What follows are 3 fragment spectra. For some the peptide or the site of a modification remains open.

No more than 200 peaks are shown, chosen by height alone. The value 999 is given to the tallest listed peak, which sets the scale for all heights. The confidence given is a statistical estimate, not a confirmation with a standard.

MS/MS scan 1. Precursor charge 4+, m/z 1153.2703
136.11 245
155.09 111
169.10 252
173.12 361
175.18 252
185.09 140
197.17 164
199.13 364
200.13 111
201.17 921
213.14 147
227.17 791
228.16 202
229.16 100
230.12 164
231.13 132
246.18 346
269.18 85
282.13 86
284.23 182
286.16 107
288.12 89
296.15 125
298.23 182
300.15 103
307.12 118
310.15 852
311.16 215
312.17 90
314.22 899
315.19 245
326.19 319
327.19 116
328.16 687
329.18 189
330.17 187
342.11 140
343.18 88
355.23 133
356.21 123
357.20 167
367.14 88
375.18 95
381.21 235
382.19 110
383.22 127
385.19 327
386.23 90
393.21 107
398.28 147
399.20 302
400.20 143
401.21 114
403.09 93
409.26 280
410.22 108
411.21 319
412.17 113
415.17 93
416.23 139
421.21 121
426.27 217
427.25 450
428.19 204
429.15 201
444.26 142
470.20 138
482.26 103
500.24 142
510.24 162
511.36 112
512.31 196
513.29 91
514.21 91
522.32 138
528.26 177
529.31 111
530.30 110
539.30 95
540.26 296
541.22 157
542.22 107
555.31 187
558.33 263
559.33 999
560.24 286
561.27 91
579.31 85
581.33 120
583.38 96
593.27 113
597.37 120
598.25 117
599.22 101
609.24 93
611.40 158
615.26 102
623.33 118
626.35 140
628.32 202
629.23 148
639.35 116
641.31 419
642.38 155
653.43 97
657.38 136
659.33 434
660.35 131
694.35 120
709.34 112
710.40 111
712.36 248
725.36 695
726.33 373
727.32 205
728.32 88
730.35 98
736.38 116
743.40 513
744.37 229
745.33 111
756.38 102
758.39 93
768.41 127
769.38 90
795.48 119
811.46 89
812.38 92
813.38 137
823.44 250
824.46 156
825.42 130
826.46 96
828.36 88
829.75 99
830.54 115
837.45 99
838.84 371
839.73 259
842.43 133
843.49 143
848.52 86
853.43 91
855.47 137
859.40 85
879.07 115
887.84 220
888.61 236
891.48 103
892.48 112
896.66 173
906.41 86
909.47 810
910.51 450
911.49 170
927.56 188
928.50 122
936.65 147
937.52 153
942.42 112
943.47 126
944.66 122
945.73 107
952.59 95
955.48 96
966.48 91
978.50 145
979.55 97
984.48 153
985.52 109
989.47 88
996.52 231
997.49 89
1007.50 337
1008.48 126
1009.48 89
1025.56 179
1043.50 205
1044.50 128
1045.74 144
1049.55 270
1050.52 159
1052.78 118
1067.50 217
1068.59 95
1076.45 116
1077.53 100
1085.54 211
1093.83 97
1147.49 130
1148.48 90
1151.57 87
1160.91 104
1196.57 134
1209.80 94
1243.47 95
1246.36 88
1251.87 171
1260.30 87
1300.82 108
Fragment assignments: y1 (175.18); y2 (246.18); y3 (375.18); y5 (559.33); y6 (726.33); y7 (823.44); y9 (1007.50); b2 (201.17); b3 (314.22); b4 (385.19); b5 (482.26); b6 (611.40); b7 (712.36); b8 (813.38); b9 (942.42); b10 (1043.50); y6-98 (628.32); y7-98 (725.36); y9-98 (909.47); y10-98 (996.52); b7-18 (694.35); b8-18 (795.48); b10-18 (1025.56); a2 (173.12); b4+i (386.23); y5+i (560.24); y6+i (727.32); y7+i (824.46); y10-98+i (997.49); y9+i (1008.48); b10+i (1044.50)
Leading candidate: AELAPETTETPVETPETVQATDLSLNPEEGS(+79.97)KASPSPS(+79.97)PSEAR
Conf.: very low, 25%
Not ruled out: AELAPETTETPVETPETVQATDLSLNPEEGSKAS(+79.97)PSPS(+79.97)PSEAR, very low, 25%; AELAPETTETPVETPETVQATDLSLNPEEGS(+79.97)KASPS(+79.97)PSPSEAR, very low, 15%; AELAPETTETPVETPETVQATDLSLNPEEGSKAS(+79.97)PS(+79.97)PSPSEAR, very low, 15%; other, very low, 20%
The doubt is over which residue is modified.

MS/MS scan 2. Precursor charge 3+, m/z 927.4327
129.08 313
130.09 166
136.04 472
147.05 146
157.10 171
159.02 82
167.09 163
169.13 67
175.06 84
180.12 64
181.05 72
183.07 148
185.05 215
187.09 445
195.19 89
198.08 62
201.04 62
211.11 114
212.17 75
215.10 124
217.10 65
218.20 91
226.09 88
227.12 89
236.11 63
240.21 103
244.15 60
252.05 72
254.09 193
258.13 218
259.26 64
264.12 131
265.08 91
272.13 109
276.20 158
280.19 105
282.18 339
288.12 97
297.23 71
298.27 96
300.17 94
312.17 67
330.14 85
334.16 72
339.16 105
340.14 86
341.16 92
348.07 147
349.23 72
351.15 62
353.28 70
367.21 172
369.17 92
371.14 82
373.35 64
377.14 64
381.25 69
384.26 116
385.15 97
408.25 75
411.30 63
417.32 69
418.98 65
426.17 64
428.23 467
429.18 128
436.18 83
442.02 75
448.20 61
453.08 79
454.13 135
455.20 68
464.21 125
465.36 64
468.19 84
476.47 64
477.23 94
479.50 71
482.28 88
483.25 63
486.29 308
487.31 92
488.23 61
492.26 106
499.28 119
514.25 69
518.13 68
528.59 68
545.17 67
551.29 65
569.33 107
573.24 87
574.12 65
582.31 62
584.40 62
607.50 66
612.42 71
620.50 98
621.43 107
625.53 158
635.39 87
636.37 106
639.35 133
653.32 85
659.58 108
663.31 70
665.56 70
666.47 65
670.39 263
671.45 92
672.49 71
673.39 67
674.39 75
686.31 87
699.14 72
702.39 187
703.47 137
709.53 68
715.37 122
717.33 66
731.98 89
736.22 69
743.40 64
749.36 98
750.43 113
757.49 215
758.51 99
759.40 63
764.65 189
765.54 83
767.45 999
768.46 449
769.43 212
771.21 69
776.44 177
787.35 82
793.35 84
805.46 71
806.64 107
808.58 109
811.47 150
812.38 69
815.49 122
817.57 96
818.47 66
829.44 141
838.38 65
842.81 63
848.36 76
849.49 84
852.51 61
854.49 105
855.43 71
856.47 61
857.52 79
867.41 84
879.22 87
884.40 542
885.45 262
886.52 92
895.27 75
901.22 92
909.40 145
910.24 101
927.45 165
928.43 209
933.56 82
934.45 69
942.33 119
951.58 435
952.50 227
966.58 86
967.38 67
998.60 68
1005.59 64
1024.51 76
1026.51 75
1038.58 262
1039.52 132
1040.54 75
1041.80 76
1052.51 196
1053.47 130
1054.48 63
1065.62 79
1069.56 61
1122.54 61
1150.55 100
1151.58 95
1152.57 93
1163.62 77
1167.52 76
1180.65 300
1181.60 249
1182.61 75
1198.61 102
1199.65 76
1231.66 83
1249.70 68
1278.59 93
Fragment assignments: y1 (147.05); y2 (276.20); y4 (486.29); y6 (670.39); y7 (767.45); y8 (854.49); y8^2 (428.23); y9 (951.58); y10 (1038.58); b2 (215.10); b6 (702.39); b10 (1150.55); b11 (1278.59); y1-18 (129.08); y2-18 (258.13); y7-17 (750.43); y9-18 (933.56); b8-98 (884.40); b10-98 (1052.51); b11-98 (1180.65); a2 (187.09); b7 or b14^2 (815.49); y4+i (487.31); y6+i (671.45); y7+i (768.46); y8+i (855.43); b8-98+i (885.45); y9+i (952.50); y10+i (1039.52); b10-98+i (1053.47); b11-98+i (1181.60)
Leading candidate: DVSDERLS(+79.97)PAKS(+79.97)PSLSPSPPSPIEK
Conf.: very low, 35%
Not ruled out: DVSDERLS(+79.97)PAKSPS(+79.97)LSPSPPSPIEK, very low, 30%; DVSDERLSPAKS(+79.97)PS(+79.97)LSPSPPSPIEK, very low, 20%
The doubt is over which residue is modified.

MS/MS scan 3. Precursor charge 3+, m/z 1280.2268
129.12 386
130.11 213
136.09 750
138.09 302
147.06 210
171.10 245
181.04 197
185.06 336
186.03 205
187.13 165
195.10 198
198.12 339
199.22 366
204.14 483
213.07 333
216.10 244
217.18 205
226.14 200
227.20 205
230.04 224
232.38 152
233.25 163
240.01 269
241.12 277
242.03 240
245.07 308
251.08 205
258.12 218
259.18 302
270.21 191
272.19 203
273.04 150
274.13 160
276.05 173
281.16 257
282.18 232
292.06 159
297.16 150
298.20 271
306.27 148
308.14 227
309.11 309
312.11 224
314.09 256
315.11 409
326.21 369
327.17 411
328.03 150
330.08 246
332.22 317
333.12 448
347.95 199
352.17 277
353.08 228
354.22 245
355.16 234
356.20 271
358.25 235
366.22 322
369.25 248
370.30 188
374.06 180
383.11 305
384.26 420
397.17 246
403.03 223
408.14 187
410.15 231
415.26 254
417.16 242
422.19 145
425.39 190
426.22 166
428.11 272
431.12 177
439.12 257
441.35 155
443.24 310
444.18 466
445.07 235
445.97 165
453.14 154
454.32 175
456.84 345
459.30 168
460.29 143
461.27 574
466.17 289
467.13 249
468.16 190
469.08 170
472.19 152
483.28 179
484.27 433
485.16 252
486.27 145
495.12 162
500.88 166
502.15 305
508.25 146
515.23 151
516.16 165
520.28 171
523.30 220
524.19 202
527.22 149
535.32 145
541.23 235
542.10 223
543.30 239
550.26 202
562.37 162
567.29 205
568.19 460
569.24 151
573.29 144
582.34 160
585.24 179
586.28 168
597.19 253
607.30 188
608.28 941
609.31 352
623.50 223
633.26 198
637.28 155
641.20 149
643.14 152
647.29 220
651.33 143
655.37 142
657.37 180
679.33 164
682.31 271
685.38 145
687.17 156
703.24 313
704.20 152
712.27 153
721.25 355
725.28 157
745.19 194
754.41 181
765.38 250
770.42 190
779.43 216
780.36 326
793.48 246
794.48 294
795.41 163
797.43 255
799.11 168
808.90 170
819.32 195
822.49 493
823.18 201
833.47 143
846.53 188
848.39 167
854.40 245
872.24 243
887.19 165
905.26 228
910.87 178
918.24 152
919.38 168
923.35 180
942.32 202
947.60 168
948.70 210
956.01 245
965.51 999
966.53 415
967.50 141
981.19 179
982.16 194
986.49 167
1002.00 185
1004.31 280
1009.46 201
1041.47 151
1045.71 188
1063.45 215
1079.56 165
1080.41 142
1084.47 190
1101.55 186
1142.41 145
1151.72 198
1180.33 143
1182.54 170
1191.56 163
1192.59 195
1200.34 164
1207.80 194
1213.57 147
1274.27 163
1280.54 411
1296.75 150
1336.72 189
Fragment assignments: no ion series assigned
Leading candidate: no confident match

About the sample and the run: Origin (species): Mus musculus. The experiment used Orbitrap Fusion Lumos as its mass spectrometer. Fragment m/z values are accurate only to about 0.5.